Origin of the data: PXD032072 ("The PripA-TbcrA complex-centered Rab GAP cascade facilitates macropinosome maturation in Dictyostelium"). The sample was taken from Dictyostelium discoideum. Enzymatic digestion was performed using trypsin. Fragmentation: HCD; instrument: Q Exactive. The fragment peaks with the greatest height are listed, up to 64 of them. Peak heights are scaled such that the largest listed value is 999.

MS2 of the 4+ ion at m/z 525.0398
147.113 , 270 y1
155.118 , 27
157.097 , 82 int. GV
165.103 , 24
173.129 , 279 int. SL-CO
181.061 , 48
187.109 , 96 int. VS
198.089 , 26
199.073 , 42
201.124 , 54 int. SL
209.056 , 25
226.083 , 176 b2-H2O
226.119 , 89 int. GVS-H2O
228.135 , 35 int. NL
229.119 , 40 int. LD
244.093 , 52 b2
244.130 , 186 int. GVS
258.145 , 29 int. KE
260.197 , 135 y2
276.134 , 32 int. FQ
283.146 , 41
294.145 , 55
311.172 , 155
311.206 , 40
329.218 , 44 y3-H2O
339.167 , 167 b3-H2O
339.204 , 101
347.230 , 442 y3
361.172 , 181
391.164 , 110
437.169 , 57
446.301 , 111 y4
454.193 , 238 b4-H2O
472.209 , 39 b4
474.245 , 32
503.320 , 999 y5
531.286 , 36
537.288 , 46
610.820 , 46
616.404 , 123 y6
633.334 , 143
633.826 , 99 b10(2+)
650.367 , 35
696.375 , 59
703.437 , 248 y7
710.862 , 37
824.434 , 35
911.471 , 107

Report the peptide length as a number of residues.
18 residues.

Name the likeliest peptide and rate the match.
{"ENLDVKKEYFQSLGVSIK": 0.99}

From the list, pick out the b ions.
b2, b4 and b10.

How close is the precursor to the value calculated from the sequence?
The theoretical m/z is 525.0361, which gives an error of +7.0 ppm.

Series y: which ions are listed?
y1, y2, y3, y4, y5, y6 and y7.